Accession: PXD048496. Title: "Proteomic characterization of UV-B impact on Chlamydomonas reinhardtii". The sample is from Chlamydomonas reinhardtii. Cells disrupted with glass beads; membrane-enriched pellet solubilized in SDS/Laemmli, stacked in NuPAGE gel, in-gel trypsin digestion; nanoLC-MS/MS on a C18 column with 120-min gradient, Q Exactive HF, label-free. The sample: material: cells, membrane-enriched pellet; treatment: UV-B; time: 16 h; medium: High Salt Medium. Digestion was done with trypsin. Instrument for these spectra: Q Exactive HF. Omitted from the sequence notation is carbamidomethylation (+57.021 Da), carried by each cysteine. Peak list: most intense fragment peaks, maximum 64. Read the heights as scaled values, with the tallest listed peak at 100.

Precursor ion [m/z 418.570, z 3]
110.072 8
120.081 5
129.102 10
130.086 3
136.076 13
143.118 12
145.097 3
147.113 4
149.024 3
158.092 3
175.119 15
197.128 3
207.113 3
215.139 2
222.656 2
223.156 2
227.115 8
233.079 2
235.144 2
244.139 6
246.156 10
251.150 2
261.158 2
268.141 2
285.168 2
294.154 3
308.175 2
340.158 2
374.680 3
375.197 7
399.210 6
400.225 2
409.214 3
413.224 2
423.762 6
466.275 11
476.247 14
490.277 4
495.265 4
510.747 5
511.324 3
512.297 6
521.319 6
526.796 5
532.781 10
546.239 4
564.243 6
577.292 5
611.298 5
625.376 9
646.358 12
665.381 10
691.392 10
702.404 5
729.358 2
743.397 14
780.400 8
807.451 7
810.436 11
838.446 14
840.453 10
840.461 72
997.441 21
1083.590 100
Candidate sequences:
1. GLSRPPGLTEAR, 0.99
Modifications: none
Share of listed intensity explained: 51%
Source protein: RAP domain-containing protein (CHLRE_02g109050v5, A0A2K3E2S5)
Residues: 194-205
Protein's organism: Chlamydomonas reinhardtii
Neutral mass: 1252.688 Da
Residues whose order the peaks leave open: G1-L2, S3-R4
Explained peaks: 143.118 [a2], 158.092 [y1-NH3], 175.119 [y1], 197.128 [LT-H2O internal], 215.139 [LT internal], 244.139 [SR internal], 246.156 [y2], 375.197 [y3], 476.247 [y4], 490.277 [y9-NH3^2+], 646.358 [y6], 665.381 [b7], 743.397 [y7], 840.461 [y8], 1083.590 [y10]